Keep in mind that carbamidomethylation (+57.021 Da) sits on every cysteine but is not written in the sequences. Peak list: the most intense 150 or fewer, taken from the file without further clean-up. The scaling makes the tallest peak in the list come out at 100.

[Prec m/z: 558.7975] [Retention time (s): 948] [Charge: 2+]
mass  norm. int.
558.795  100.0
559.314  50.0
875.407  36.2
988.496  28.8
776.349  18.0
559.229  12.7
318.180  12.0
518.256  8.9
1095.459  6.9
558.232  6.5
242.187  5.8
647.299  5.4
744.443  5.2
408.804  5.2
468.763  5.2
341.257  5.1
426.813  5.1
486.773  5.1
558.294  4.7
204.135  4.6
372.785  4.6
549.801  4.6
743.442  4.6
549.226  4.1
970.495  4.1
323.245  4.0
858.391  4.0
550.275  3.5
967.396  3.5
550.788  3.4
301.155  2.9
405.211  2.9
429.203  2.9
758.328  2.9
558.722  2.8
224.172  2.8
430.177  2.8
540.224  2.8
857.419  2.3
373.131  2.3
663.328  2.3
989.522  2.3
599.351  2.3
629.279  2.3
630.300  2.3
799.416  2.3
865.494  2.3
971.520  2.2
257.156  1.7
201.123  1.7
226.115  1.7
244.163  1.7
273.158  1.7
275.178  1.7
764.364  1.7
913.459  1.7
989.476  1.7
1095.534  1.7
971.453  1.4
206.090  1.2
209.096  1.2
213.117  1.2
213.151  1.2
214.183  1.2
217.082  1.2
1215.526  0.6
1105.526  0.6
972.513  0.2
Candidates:
  KLVEEAENGK	very strong
Modified residues: none; Precursor mass error: -1.6 ppm; Matched intensity: 60%; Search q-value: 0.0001; Observed mass: 1115.580 Da; Order not shown by the fragments: A6-E7
Fragment matches:
ion	m/z
y_2	204.135
b_2-H2O	224.172
b_2	242.187
y_3-NH3	301.155
y_3	318.180
b_3-H2O	323.245
b_3	341.257
y_4-H2O	429.203
y_5	518.256
precursor-H2O++	549.801
precursor-NH3++	550.275
precursor++	558.795
b_5	599.351
y_6-H2O	629.279
y_6	647.299
y_7-H2O	758.328
y_7	776.349
b_7	799.416
y_8-H2O	857.419
y_8-NH3	858.391
y_8	875.407
b_8	913.459
b_9	970.495
y_9-NH3	971.453
y_9	988.496

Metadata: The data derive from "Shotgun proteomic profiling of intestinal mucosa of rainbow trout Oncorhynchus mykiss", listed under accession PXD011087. The sample originates from Oncorhynchus mykiss. Sample details: material: posterior intestinal mucosa; treatment: mock exposure (sterile tryptic soya broth); time: 3 days post exposure; extract: FASP tryptic digest. The protease used was trypsin. Data acquired on TripleTOF 5600.